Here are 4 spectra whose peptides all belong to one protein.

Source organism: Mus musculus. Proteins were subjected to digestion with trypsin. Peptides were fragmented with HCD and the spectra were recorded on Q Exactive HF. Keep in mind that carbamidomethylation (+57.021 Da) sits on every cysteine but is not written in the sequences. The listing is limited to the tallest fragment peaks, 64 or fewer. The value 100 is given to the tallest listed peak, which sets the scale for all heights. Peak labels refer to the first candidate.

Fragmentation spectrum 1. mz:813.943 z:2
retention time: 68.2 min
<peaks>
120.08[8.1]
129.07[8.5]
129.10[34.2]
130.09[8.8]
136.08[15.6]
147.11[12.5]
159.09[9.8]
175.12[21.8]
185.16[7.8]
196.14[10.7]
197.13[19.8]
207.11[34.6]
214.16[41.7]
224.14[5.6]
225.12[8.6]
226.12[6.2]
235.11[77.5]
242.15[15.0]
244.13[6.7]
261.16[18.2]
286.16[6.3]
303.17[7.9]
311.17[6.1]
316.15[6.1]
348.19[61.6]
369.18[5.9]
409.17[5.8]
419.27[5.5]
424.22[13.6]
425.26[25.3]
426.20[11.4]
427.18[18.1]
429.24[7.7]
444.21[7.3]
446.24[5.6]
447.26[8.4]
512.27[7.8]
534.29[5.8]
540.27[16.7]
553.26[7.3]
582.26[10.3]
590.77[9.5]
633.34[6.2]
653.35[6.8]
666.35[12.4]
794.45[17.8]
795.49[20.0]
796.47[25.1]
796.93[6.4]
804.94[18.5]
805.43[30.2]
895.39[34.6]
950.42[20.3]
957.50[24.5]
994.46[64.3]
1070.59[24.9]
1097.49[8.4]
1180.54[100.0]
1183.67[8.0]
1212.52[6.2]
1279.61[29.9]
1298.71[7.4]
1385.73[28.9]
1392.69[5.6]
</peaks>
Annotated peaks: y1+ +K 147.11 | y2+ +N 261.16 | y3+ +Y 424.22 | y4+ +E 553.26 | y5+ +L 666.35 | y6+ +K 794.45 | y7+ +Y 957.50 | y8+ +L 1070.59 | y9+ +I 1183.67 | y10+ +D 1298.71 | y11+ +S 1385.73 | b2+ +QI 242.15 | b4+ +SD 444.21 | y1-H2O+ 129.10 | y1-NH3+ 130.09 | y2-NH3+ 244.13 | b2-H2O+ 224.14 | b2-NH3+ 225.12 | b3-H2O+ 311.17 | b4-H2O+ 426.20 | b4-NH3+ 427.18 | b6-NH3+ 653.35 | a2+ 214.16 | precursor-H2O++ 804.94 | precursor-NH3++ 805.43 | int(ISD) 316.15 | immonium Y 136.08
First choice: QISDILYKLEYNK 0.99

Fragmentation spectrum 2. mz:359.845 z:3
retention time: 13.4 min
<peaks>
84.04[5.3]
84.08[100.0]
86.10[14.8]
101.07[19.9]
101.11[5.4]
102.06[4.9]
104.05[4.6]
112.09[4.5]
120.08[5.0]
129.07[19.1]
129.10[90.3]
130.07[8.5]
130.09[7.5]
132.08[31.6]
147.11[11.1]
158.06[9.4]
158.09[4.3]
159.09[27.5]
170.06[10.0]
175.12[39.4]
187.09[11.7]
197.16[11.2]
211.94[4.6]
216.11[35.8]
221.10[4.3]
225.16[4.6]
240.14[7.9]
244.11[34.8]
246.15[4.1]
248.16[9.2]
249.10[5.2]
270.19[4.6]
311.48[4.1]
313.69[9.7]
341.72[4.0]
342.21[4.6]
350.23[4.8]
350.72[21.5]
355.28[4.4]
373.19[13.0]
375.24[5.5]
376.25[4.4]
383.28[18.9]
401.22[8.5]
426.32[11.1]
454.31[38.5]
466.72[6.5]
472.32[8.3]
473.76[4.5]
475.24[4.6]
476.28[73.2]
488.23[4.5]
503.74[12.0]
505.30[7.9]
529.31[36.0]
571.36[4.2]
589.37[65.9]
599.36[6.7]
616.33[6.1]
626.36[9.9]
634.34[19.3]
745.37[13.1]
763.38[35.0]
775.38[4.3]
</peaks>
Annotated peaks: y1+ +K 147.11 | y2+ +T 248.16 | y3+ +K 376.25 | y4+ +E 505.30 | y5+ +E 634.34 | y6+ +E 763.38 | y7++ +W 475.24 | y8++ +G 503.74 | b2+ +AG 129.07 | y1-H2O+ 129.10 | y1-NH3+ 130.09 | y5-H2O+ 616.33 | y6-H2O+ 745.37 | y6-H2O++ 373.19 | y7-NH3++ 466.72 | a2+ 101.07 | int(EEKT) 488.23 | immonium E-H2O 84.04 | immonium K-NH3 84.08 | immonium K 101.11 | immonium E 102.06 | immonium W 159.09
First choice: AGWEEEKTK 0.99

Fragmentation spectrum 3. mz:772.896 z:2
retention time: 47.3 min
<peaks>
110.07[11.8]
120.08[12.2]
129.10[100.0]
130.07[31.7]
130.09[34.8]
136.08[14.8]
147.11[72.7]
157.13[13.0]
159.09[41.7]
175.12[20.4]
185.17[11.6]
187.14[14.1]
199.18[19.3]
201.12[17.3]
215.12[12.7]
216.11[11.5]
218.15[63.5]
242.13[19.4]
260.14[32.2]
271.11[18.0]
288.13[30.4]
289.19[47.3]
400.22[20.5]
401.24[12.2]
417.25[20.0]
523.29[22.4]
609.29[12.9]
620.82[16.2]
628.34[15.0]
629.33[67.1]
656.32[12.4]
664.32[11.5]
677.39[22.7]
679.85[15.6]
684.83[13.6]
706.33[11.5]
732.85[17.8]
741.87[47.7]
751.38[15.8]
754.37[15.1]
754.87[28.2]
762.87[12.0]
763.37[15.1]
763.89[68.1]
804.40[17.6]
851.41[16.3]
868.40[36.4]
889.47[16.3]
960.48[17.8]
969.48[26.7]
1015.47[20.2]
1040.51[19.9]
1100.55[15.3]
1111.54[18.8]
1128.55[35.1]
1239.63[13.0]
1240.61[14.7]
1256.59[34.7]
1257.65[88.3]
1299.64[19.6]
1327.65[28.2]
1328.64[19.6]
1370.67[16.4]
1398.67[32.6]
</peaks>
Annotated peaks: y1+ +K 147.11 | y2+ +A 218.15 | y3+ +A 289.19 | y4+ +Q 417.25 | y6+ +FI 677.39 | y8+ +PD 889.47 | y9++ +R 523.29 | y11+ +PD 1257.65 | y11++ 629.33 | y12++ +T 679.85 | b2+ +WT 288.13 | b5+ +PDR 656.32 | b7+ +PD 868.40 | b8+ +F 1015.47 | b9+ +I 1128.55 | b10+ +Q 1256.59 | b11+ +A 1327.65 | b11++ 664.32 | b12+ +A 1398.67 | y1-H2O+ 129.10 | y1-NH3+ 130.09 | y2-NH3+ 201.12 | y4-NH3+ 400.22 | y11-H2O+ 1239.63 | y11-NH3+ 1240.61 | y11-NH3++ 620.82 | a2+ 260.14 | a9+ 1100.55 | a11+ 1299.64 | precursor-H2O++ 763.89 | immonium F 120.08 | immonium W 159.09
First choice: WTPDRPDFIQAAK 0.99

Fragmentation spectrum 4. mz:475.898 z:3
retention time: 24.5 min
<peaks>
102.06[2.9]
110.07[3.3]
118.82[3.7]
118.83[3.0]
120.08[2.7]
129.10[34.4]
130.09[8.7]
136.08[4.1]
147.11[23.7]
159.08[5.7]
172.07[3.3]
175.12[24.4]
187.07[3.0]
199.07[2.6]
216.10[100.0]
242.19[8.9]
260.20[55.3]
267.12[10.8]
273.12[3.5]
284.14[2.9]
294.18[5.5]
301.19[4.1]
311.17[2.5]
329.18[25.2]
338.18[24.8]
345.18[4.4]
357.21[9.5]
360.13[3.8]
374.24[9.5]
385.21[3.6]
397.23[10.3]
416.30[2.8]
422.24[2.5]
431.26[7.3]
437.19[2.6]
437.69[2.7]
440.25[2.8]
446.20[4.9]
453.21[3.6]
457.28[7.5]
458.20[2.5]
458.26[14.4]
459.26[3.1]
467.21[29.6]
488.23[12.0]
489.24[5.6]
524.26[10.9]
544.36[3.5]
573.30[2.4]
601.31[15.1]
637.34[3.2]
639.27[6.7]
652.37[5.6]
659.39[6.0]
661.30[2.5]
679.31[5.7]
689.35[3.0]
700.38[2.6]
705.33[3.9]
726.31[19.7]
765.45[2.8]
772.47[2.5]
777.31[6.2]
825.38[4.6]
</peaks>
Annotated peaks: y1+ +R 175.12 | y2+ +Y 338.18 | y3+ +D 453.21 | y5+ +DA 639.27 | y6+ +S 726.31 | y7+ +V 825.38 | b4+ 488.23 | b5+ +L 601.31 | b6+ +V 700.38 | b7-H2O++ 385.21 | int(CQA) 360.13 | immonium Y 136.08
First choice: KCQALVSDADYR 0.99

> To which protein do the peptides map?
Nebulin (Neb, A0A571BF58).